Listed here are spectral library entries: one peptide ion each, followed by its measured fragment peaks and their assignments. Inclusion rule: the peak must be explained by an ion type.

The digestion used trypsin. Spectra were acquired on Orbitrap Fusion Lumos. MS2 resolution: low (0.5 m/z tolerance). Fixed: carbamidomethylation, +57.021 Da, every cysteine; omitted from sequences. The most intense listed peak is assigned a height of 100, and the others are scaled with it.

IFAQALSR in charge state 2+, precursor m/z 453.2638
[792.47,46%] y7
[775.48,2%] y7-NH3
[645.44,100%] y6
[628.41,4%] y6-NH3
[574.42,21%] y5
[557.38,4%] y5-NH3
[446.34,15%] y4
[375.35,4%] y3
[332.29,2%] b3
[261.23,11%] b2
[233.30,22%] a2
Certainty: 0.99

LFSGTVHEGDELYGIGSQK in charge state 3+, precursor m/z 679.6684
[1432.75,12%] y13
[1295.67,17%] y12
[1285.63,7%] b12
[1277.66,3%] y12-H2O
[1172.56,12%] b11
[1166.62,17%] y11
[1154.62,3%] b11-H2O
[1025.52,8%] b10-H2O
[994.57,8%] y9
[962.77,28%] y18++
[953.68,14%] y18-H2O++
[889.21,100%] y17++
[880.19,16%] y17-H2O++
[871.58,4%] b8
[865.59,6%] y8
[845.64,15%] y16++
[766.65,7%] y14++
[752.49,22%] y7
[717.11,22%] y13++
[589.41,21%] y6
[532.40,5%] y5
[419.33,9%] y4
[261.18,7%] b2
[233.21,20%] a2
Certainty: 0.99

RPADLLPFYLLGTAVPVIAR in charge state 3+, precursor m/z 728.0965
[1299.84,7%] b11
[1186.73,56%] b10
[1158.74,12%] a10
[1109.86,8%] y11
[1091.75,9%] y11-H2O
[1073.63,79%] b9
[1055.60,4%] b9-H2O
[1045.64,10%] a9
[996.62,39%] y10
[978.65,23%] y10-H2O
[929.65,4%] y17++
[910.55,66%] b8
[883.57,100%] y9
[865.56,35%] y9-H2O
[826.56,23%] y8
[763.42,4%] b7
[759.18,4%] y14++
[725.48,19%] y7
[710.39,7%] y13++
[666.39,37%] b6
[654.43,31%] y6
[650.66,8%] b11++
[638.42,5%] a6
[593.99,24%] b10++
[555.43,41%] y5
[553.31,4%] b5
[537.49,36%] b9++
[455.66,11%] b8++
[382.36,10%] b7++
Certainty: 0.99

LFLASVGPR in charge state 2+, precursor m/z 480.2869
[699.45,100%] y7
[681.44,8%] y7-H2O
[586.39,2%] y6
[471.29,2%] parent-H2O++
[329.28,5%] y3
[261.23,6%] b2
[233.29,21%] a2
Certainty: 0.99

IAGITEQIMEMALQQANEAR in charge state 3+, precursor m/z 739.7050
[1504.83,5%] y13
[1391.72,21%] y12
[1288.67,17%] b12
[1270.65,7%] b12-H2O
[1260.66,19%] y11
[1243.64,7%] y11-NH3
[1217.62,19%] b11
[1131.61,22%] y10
[1114.61,6%] y10-NH3
[1086.59,67%] b10
[1068.60,7%] b10-H2O
[1000.55,40%] y9
[983.51,11%] y9-NH3
[957.57,19%] b9
[939.51,6%] b9-H2O
[929.52,58%] y8
[912.46,11%] y8-NH3
[826.53,35%] b8
[816.44,100%] y7
[808.51,10%] b8-H2O
[799.40,34%] y7-NH3
[798.43,10%] y7-H2O
[713.45,27%] b7
[695.42,8%] b7-H2O
[688.40,75%] y6
[671.39,13%] y6-NH3
[670.41,7%] y6-H2O
[609.42,7%] b11++
[600.36,7%] b11-H2O++
[585.35,7%] b6
[560.37,48%] y5
[489.30,25%] y4
[472.23,9%] y4-NH3
[375.27,7%] y3
[355.32,5%] b4
[327.32,8%] a4
[246.19,9%] y2
[242.16,11%] b3
[185.26,6%] b2
Certainty: 0.99